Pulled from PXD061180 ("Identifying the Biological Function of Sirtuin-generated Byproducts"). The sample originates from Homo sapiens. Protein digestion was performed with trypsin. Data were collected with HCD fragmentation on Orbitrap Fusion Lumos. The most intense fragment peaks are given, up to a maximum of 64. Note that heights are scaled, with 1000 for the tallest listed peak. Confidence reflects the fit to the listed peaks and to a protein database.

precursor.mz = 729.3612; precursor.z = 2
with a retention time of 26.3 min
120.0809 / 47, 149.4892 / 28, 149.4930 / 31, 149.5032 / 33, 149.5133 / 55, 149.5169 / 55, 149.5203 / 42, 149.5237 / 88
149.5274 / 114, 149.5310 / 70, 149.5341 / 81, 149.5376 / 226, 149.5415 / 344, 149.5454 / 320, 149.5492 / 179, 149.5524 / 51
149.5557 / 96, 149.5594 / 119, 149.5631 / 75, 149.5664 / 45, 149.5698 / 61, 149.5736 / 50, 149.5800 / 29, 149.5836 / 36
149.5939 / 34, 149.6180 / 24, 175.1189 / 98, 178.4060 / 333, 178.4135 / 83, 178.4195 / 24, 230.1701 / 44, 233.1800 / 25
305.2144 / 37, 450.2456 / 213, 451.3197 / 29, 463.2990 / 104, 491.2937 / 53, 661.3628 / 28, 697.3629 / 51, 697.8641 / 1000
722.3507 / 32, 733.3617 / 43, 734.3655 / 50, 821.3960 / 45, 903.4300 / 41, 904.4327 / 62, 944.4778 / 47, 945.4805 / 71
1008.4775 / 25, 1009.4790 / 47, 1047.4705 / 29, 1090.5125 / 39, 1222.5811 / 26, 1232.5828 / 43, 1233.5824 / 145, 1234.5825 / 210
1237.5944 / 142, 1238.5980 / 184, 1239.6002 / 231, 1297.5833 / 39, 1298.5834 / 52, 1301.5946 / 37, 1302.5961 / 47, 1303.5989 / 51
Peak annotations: imm. F = 120.0809, y(1) = 175.1189, cleaved tag = 305.2144, y(3) = 450.2456, a(1) = 463.2990, b(1) = 491.2937, b(3)-CH4SO = 661.3628, a(3) = 697.3629, y(6) = 733.3617, y(8)-CH4SO = 903.4300, b(6)-CH4SO = 944.4778, b(6) = 1008.4775
First choice: (tmtpro)-WM(ox)SPADFQR - 40%; alternatively something unlisted - 60%
Observed mass: 1456.708 Da